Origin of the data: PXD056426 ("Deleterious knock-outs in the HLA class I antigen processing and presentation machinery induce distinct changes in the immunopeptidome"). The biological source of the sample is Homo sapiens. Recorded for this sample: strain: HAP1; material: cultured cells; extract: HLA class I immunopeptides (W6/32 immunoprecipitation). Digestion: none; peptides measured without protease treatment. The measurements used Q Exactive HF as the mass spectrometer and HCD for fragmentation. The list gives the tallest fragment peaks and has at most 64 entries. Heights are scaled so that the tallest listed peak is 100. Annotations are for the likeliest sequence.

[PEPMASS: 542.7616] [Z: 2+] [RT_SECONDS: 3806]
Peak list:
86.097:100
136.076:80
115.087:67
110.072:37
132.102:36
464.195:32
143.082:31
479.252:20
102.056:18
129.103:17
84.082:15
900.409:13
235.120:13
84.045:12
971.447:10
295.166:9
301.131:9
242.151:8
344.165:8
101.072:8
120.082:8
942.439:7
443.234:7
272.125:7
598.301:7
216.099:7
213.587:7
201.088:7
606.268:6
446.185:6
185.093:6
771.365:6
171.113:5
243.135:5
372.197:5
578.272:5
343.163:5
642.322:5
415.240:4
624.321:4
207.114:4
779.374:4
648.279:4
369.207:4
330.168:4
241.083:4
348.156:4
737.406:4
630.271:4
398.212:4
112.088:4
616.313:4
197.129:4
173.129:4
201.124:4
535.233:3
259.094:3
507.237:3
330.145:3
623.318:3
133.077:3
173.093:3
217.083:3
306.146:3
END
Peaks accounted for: 86.097 immonium L/I, 136.076 immonium Y, 115.087 a2, 110.072 immonium H, 132.102 y1, 464.195 internal-YYH, 143.082 b2, 479.252 y4, 235.120 internal-HP, 295.166 y2, 301.131 internal-YH, 942.439 y7, 598.301 y5-H2O, 606.268 b5, 185.093 internal-PS, 578.272 a5, 343.163 b6-H2O 2+, 779.374 y6, 348.156 internal-PSY, 616.313 y5, 535.233 internal-AYYH, 507.237 y8 2+, 330.145 internal-PSY-H2O, 306.146 b3
Proposed peptides: {"AAYYHPSYL": 0.99}
Mods: none
Calculated mass: 1083.5025 Da
Matched intensity: 66%
Backbone bonds with an ion: 7 of 8
Species: Homo sapiens